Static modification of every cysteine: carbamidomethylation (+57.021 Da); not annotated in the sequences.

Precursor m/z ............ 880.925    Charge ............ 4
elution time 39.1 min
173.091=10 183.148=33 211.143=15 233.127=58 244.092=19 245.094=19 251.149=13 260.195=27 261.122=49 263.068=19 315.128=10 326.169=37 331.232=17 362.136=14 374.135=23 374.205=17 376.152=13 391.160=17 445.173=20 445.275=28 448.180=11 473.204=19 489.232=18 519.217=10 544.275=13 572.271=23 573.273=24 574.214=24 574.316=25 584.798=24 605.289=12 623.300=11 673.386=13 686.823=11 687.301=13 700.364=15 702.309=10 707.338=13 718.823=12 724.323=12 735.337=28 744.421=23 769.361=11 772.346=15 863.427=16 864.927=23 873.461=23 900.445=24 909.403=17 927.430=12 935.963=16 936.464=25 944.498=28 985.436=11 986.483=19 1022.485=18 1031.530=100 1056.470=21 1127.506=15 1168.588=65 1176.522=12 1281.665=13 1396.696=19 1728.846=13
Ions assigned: 260.20 y2+, 331.23 y3+, 445.28 y4+, 574.32 y5+, 673.39 y6+, 744.42 y7+, 873.46 y8+, 944.50 y9+, 1031.53 y10+, 1168.59 y11+, 584.80 y11++, 1281.67 y12+, 1396.70 y13+, 1728.85 y16+, 864.93 y16++, 900.45 y17++, 935.96 y18++, 986.48 y19++, 261.12 b2+, 374.21 b3+, 489.23 b4+, 735.34 b6+, 863.43 b7+, 718.82 b12++, 572.27 b5-CH4SO+, 233.13 a2+, 707.34 a6+, 173.09 TA internal, 183.15 PL-CO internal, 211.14 PL internal, 244.09 QD internal, 245.09 PM(ox) internal, 251.15 LH internal, 263.07 DM(ox) internal, 315.13 ENA internal, 326.17 PLD internal, 362.14 DM(ox)V internal, 374.14 PM(ox)E internal, 376.15 LDM(ox) internal, 391.16 FQD internal, 445.17 PM(ox)EA internal, 448.18 GFQD internal, 473.20 PLDM(ox) internal, 574.21 PM(ox)EAE internal, 687.30 PM(ox)EAEL internal, 700.36 PLDM(ox)VK internal, 936.46 y18++ isotope
Rank 1: YPLDM(ox)VKPM(ox)EAELTAAGFQDLHSAEAVENAIK
Confidence: firm
Mods: oxidation on M5 and oxidation on M9
Elemental formula: C154H242N38O52S2
Calculated mass: 3519.6902 Da
Matched intensity: 83%
Backbone bonds with an ion: 22 of 31
Precursor neutral mass: 3519.671 Da

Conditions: Species of origin: Flavobacterium johnsoniae UW101. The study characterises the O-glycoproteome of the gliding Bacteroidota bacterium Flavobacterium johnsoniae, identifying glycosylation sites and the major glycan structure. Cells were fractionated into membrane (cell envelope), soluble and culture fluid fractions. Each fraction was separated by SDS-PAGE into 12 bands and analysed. The protease here was trypsin. Acquired on Orbitrap Fusion Lumos.